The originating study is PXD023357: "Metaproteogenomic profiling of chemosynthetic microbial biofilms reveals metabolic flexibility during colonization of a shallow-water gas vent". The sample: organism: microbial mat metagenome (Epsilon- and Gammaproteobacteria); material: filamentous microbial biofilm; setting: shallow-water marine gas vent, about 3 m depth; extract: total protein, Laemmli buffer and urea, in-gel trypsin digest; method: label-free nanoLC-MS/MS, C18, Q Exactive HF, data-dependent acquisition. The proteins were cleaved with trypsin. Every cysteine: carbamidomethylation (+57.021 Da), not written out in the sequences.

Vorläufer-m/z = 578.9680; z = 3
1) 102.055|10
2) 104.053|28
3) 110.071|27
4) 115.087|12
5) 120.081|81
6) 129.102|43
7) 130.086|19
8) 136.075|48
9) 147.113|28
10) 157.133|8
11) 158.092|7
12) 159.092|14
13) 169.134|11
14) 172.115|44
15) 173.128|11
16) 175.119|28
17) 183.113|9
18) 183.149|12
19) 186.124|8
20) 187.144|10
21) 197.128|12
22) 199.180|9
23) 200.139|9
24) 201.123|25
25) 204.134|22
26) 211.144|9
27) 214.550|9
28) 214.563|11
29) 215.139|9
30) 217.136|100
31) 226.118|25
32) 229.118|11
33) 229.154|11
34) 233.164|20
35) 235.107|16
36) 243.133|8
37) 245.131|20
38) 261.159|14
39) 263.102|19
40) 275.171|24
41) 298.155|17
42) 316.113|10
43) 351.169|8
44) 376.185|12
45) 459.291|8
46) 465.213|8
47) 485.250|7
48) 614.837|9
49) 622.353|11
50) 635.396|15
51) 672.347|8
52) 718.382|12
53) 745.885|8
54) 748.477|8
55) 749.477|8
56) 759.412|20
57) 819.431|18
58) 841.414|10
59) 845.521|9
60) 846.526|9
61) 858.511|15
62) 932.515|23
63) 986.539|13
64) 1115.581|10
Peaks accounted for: y(1) (147.113), y(2) (204.134), y(3) (275.171), y(5) (459.291), y(6) (622.353), y(7) (759.412), y(9) (986.539), y(10) (1115.581), y(11)++ (614.837), y(12)++ (672.347), y(13)++ (745.885), b(2) (245.131), y(1)-H2O (129.102), y(1)-NH3 (130.086), y(2)-H2O (186.124), a(2) (217.136), DI-CO internal (201.123), IE-CO internal (215.139), DI internal (229.118), LF-CO internal (233.164), YA internal (235.107), IE internal (243.133), LF internal (261.159), FD internal (263.102), LFD internal (376.185), LHYA internal (485.250), Imm-E (102.055), Imm-M (104.053), Imm-H (110.071), Imm-F (120.081), Imm-Y (136.075)
Peptide matches:
- MLFDIENLHYAIAGK - confident, 99%
Precursor mass error: +0.6 ppm
Explained intensity: 62%
Backbone bonds with an ion: 11 of 14
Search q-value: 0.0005
Residues the ladder does not order: M1-L2, N7-L8, A11-I12